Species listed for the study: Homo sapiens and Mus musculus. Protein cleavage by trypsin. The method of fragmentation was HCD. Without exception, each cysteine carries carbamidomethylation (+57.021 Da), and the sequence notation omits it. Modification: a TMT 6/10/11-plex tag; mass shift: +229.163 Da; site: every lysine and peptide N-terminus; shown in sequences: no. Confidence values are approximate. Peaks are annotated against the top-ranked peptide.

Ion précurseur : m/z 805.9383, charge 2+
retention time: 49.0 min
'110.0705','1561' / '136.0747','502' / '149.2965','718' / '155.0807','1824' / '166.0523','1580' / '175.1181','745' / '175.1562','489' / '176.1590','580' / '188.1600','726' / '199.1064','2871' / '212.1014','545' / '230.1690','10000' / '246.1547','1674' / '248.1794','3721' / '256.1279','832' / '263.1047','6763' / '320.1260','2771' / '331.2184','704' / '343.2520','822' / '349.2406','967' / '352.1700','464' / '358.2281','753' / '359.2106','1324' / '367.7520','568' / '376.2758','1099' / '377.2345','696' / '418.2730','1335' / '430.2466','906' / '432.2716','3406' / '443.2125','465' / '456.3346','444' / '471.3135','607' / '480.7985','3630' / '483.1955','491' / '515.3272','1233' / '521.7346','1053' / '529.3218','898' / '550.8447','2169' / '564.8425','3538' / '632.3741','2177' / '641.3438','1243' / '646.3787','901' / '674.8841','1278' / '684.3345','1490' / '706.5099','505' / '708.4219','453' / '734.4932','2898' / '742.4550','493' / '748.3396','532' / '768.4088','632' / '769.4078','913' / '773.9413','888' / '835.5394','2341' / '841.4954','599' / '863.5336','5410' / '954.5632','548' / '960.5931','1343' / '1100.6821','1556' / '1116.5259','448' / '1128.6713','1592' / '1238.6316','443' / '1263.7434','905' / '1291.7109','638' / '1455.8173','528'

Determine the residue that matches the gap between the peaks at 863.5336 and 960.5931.
The peaks are 97.0595 apart, matching proline (P) with residue mass 97.0528.

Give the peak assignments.
- y1, 166.0523
- y2, 263.1047
- y3, 320.1260
- y4, 483.1955
- y7, 748.3396
- b1, 377.2345
- b2, 734.4932
- b3, 863.5336
- b4, 960.5931
- b5²⁺, 529.3218
- b6, 1128.6713
- b6²⁺, 564.8425
- b7²⁺, 646.3787
- b8²⁺, 674.8841
- y2-CH4SO, 199.1064
- y3-CH4SO, 256.1279
- y7-CH4SO, 684.3345
- a1, 349.2406
- a2, 706.5099
- a3, 835.5394
- a6, 1100.6821
- immonium Y, 136.0747
- whole tag, 230.1690

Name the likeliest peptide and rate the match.
FKEPPAYGPM[+15.9949] 99%

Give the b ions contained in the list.
b1, b2, b3, b4, b5, b6, b7 and b8.